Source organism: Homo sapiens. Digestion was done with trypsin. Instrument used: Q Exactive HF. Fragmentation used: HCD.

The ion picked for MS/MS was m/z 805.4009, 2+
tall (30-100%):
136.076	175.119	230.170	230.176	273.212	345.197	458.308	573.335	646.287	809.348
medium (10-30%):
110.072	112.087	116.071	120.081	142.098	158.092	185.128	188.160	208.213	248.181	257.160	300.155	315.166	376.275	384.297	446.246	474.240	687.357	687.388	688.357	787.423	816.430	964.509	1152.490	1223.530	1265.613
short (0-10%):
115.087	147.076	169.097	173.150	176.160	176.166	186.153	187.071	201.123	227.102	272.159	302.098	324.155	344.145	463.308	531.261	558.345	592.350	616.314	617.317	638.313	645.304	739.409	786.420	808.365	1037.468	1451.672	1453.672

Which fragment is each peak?
- immonium R-NH3, 112.087
- immonium Y, 136.076
- y1-NH3, 158.092
- y1, 175.119
- int. AL, 185.128
- int. EG, 187.071
- whole tag, 230.170
- y2-NH3, 257.160
- int. DAL, 300.155
- int. EGN(deam), 302.098
- int. LDD, 344.145
- b1, 345.197
- a2, 446.246
- y4, 458.308
- b2, 474.240
- b3, 531.261
- y5, 573.335
- b4, 646.287
- y6, 688.357
- b5, 809.348
- y8, 964.509
- b7, 1037.468
- b8, 1152.490
- b9, 1223.530

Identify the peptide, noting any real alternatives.
(tmt)-DEGN(deam)YLDDALVR 0.99

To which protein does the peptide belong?
Annexin A4 (ANXA4, P09525), residues 161 to 172.

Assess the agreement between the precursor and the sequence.
The mass error is +2.4 ppm, as the calculated m/z is 805.3990.

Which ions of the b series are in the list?
b1, b2, b3, b4, b5, b7, b8 and b9.